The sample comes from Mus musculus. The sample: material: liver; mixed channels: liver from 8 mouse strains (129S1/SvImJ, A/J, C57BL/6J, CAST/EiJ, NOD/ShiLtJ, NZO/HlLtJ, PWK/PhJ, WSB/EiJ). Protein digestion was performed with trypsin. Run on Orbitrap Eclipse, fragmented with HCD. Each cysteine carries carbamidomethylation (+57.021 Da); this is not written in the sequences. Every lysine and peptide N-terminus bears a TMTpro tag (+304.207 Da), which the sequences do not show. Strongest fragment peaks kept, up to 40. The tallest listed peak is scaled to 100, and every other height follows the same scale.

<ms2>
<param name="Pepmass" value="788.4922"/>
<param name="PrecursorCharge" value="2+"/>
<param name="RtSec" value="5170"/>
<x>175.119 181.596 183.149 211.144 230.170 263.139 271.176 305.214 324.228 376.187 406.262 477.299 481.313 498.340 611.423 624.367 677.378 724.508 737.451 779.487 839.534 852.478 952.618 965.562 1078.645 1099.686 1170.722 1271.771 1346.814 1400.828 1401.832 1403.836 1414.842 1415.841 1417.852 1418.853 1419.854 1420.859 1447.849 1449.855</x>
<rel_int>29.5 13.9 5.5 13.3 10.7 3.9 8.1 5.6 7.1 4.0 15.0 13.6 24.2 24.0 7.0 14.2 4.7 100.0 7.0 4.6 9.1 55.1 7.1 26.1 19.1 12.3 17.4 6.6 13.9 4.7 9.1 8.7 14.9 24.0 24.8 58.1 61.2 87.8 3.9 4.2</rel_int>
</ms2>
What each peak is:
175.12,y1
498.34,y4
611.42,y5
724.51,y6
839.53,y7
952.62,y8
1099.69,y9
1170.72,y10
406.26,b1
477.30,b2
624.37,b3
737.45,b4
852.48,b5
965.56,b6
1078.65,b7
271.18,y2-NH3
481.31,y4-NH3
779.49,parent-H2O 2+
183.15,int LP-CO
211.14,int LP
324.23,int LLP
376.19,int FLD
305.21,tag ion
Sequences that fit:
1) TAFLDLLPLIR 99%
Monoisotopic mass: 1574.9721 Da; Explained intensity: 55%; Precursor neutral mass: 1574.970 Da